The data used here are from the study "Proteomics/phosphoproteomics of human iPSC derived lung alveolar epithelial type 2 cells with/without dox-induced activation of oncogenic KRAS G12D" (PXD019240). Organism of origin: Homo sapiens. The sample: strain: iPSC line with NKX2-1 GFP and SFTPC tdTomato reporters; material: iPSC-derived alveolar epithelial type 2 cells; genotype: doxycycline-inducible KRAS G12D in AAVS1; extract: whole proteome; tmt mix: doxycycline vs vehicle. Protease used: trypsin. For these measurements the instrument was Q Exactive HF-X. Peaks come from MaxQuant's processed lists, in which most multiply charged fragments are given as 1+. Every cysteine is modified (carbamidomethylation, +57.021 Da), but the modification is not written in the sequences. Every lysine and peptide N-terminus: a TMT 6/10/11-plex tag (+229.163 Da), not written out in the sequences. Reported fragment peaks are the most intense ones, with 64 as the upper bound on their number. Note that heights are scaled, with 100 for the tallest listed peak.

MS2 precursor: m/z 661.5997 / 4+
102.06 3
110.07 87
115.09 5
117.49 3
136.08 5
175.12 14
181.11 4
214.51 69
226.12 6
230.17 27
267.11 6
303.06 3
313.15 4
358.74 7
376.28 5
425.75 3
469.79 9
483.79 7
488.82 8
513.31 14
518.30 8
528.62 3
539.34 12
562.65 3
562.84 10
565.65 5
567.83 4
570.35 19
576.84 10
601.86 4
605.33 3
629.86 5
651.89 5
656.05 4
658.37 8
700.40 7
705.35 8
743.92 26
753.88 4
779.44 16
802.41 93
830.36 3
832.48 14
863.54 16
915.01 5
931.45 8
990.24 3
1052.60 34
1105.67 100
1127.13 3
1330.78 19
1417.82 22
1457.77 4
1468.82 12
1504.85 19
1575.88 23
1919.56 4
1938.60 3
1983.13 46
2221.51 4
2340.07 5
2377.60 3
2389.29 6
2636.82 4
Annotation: 175.12 -> y_1; 705.35 -> y_7; 802.41 -> y_8; 931.45 -> y_9; 863.54 -> b_3; 488.82 -> b_4++; 1105.67 -> b_5; 601.86 -> b_6++; 1330.78 -> b_7; 1417.82 -> b_8; 1504.85 -> b_9; 1575.88 -> b_10; 700.40 -> b_8-H2O++; 743.92 -> b_9-H2O++; 779.44 -> b_10-H2O++; 226.12 -> internal PQ; 267.11 -> internal HE; 313.15 -> internal PQS; 102.06 -> imm(E); 110.07 -> imm(H); 230.17 -> whole tag
Top candidate: KFEIEPQSSAHEPGGSLSER - 99%
Precursor mass error: -0.3 ppm | Bond coverage: 12 of 19 | Protein: Transcription factor 20 (TCF20, Q9UGU0) | Protein positions: 844-863 | Organism: Homo sapiens | Neutral mass: 2642.370 Da